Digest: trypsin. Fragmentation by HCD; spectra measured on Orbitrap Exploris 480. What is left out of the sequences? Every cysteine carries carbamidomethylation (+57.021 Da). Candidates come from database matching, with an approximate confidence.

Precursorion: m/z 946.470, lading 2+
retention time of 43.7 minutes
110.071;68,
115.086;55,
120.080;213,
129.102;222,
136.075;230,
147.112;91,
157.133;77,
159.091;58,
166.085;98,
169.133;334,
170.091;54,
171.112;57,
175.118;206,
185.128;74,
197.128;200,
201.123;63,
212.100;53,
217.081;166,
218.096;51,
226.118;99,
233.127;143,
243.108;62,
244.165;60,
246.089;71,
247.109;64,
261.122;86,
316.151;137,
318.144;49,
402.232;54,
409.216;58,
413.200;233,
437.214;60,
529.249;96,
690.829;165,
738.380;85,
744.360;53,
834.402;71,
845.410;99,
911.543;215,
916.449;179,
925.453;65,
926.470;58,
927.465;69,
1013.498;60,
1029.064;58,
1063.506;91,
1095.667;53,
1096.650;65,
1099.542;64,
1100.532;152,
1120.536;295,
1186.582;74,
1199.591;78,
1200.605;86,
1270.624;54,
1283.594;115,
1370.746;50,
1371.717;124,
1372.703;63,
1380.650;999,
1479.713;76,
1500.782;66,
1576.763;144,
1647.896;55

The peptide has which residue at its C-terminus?
Arginine, R.

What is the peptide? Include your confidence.
TDVPVPYGFATTAYAYR [firm]

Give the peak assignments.
120.08 F immonium | 136.08 Y immonium | 169.13 int VP-CO | 175.12 y1 | 197.13 int VP | 217.08 b2 | 233.13 int PY-CO | 261.12 int PY | 316.15 b3 | 318.14 int PYG | 409.22 y3 | 413.20 b4 | 690.83 y12++ | 744.36 y6 | 845.41 y7 | 916.45 y8 | 1063.51 y9 | 1120.54 y10 | 1283.59 y11 | 1380.65 y12 | 1479.71 y13 | 1576.76 y14